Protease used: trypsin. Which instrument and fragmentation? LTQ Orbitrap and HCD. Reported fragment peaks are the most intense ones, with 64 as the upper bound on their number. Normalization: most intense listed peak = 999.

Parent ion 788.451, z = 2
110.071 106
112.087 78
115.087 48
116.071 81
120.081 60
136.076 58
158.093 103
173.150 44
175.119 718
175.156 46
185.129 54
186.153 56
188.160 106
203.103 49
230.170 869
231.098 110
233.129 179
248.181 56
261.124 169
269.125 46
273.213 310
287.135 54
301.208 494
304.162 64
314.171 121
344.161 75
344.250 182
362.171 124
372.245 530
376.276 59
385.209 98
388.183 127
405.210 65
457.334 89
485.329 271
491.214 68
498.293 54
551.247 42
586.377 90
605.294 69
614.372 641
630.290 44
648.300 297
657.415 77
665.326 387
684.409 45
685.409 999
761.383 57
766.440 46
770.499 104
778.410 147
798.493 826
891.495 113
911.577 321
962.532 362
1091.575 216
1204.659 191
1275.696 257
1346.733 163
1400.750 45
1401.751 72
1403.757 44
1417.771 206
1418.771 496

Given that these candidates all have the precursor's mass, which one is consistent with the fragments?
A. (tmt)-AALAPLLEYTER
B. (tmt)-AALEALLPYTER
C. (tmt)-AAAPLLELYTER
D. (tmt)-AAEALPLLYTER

Result: B, (tmt)-AALEALLPYTER. Matches among the b and y ions: 9 for A, 17 for B, 7 for C and 9 for D.

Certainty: very strong
Labelled peaks:
* 112.087 = imm. R-NH3
* 136.076 = imm. Y
* 158.093 = y(1)-NH3
* 175.119 = y(1)
* 185.129 = internal AL
* 203.103 = internal TE-CO
* 230.170 = whole tag
* 231.098 = internal TE
* 233.129 = internal PY-CO
* 261.124 = internal PY
* 273.213 = a(1)
* 287.135 = y(2)-NH3
* 301.208 = b(1)
* 304.162 = y(2)
* 314.171 = internal ALE
* 344.161 = internal PYT-H2O
* 344.250 = a(2)
* 362.171 = internal PYT
* 372.245 = b(2)
* 385.209 = internal ALEA
* 388.183 = y(3)-NH3
* 405.210 = y(3)
* 457.334 = a(3)
* 485.329 = b(3)
* 491.214 = internal PYTE
* 551.247 = y(4)-NH3
* 586.377 = a(4)
* 614.372 = b(4)
* 648.300 = y(5)-NH3
* 657.415 = a(5)
* 665.326 = y(5)
* 685.409 = b(5)
* 761.383 = y(6)-NH3
* 770.499 = a(6)
* 778.410 = y(6)
* 798.493 = b(6)
* 891.495 = y(7)
* 911.577 = b(7)
* 962.532 = y(8)
* 1091.575 = y(9)
* 1204.659 = y(10)
* 1275.696 = y(11)